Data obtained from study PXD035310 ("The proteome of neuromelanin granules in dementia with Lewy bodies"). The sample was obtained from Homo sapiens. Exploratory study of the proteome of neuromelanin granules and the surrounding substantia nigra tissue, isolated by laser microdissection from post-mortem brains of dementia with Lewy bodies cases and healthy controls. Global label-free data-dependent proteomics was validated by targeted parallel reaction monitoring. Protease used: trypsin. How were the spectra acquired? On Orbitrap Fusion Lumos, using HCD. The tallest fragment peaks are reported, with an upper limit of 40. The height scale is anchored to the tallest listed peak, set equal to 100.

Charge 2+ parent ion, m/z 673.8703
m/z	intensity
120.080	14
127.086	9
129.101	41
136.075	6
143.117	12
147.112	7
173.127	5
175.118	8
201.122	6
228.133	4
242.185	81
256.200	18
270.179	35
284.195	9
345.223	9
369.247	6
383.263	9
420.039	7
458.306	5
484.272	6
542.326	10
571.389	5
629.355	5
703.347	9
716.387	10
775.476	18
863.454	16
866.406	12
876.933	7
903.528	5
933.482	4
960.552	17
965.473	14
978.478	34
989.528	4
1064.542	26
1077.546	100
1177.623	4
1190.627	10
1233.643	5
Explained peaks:
  147.11 y1 +K
  542.33 y5
  629.36 y6 +S
  716.39 y7 +S
  863.45 y8 +F
  978.48 y9 +D
  1077.55 y10 +V
  1190.63 y11 +I
  270.18 b2 +[Carbamidomethyl]-VI
  369.25 b3 +V
  484.27 b4 +D
  201.12 y2-NH3
  129.10 a1
  242.19 a2
  228.13 internal NI
  120.08 Imm-F
Match: [Carbamidomethyl]-VIVDFSSPNIAK
Confidence: 80%